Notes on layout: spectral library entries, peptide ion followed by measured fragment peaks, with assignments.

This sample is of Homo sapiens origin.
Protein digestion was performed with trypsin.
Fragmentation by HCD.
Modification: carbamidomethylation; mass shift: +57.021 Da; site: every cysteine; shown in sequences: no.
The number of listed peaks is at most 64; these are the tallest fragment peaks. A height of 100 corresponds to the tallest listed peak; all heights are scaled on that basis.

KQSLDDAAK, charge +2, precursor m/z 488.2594
101.071 5 imm. Q
101.108 3 a1
110.071 7
129.102 100 y1-H2O
130.086 12 y1-NH3
141.103 3
143.118 12
147.113 27 y1
148.514 7
167.093 7
169.097 4
171.113 2
175.119 7
178.061 6
178.313 26
178.319 3
195.088 16
216.135 3
218.150 12 y2
222.124 4
239.151 8 b2-H2O
240.135 12 b2-NH3
242.150 20
244.166 27
257.162 6 b2
266.125 3
269.169 4
276.156 6
289.188 12 y3
315.204 19
316.207 38
317.209 45
341.148 3
394.204 3
402.217 3
402.719 11
404.216 9 y4
415.208 3 b8^2
454.304 3
460.199 3
463.252 3
467.226 3
470.742 3
471.193 13
479.748 14 p-NH3^2
519.243 4 y5
572.306 5 b5
582.252 4
632.328 6 y6
658.325 3
675.333 22
676.336 41
687.334 8 b6
711.297 6
719.359 49 y7
719.402 3
758.370 6 b7
782.334 28
803.431 3
804.431 7
812.385 3 b8-NH3
829.407 11 b8
830.395 16 y8-NH3
847.419 20 y8
Chance of being right: 99%

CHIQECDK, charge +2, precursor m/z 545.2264
110.072 8 imm. H
129.102 45 y1-H2O
130.086 30 y1-NH3
147.113 74 y1
178.315 58
218.114 7
246.181 23
253.076 11
262.086 12
262.140 10 y2
270.102 10 a2
280.087 7 b2-H2O
281.070 41
285.156 7
298.097 100 b2
300.156 10
328.199 10
345.214 7
373.124 7
402.272 16
411.181 43 b3
414.705 11
422.117 7
422.171 18 y3
465.212 51 y7^2
470.203 8
471.728 13
486.237 7
487.219 8
490.717 12
495.737 12
496.224 11
499.232 7
499.722 8
500.212 7
502.299 10
504.733 24
513.246 60
513.716 8
522.718 11
527.318 7
528.278 39
528.314 25
531.314 10
533.203 9 y4-H2O
536.222 26 p-H2O^2
536.715 38 p-NH3^2
539.240 9 b4
551.214 27 y4
651.255 8 b5-NH3
661.263 8 y5-H2O
662.246 17 y5-NH3
668.283 12 b5
668.373 24
679.272 53 y5
745.239 11
780.310 8
792.356 86 y6
816.315 13
828.404 25
844.308 54
879.378 10
943.375 28
953.415 18
Chance of being right: 99%

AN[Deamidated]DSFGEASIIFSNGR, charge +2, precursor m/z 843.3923
159.092 6
175.119 6 y1
178.312 13
178.318 5
183.149 5
186.087 6
187.071 8 b2
199.108 8
201.123 5 int(SI)
215.139 7
227.103 5
302.099 8 b3
326.171 6
328.151 17
340.187 7
346.184 6 y3
371.120 11 b4-H2O
389.131 10 b4
399.225 7
427.220 11
433.216 23 y4
487.179 5
490.194 7
508.205 8 a5
518.189 9 b5-H2O
528.268 6
536.200 7 b5
580.285 50 y5
693.369 51 y6
701.275 6
704.254 5 b7-H2O
722.264 8 b7
737.430 7
758.442 22
761.872 6
769.430 13
792.863 8
793.301 5 b8
800.344 7
806.453 24 y7
829.479 12
862.324 5 b9-H2O
893.486 60 y8
897.397 7
898.382 6
899.411 9
964.523 59 y9
975.410 5 b10-H2O
998.469 8
1002.019 14
1026.440 7
1034.509 5
1067.542 6
1093.566 27 y10
1150.588 100 y11
1157.478 7
1158.506 9
1171.610 7
1258.526 16
1259.552 20
1297.657 22 y12
1357.599 6
1358.613 7
1440.800 9
Chance of being right: 98%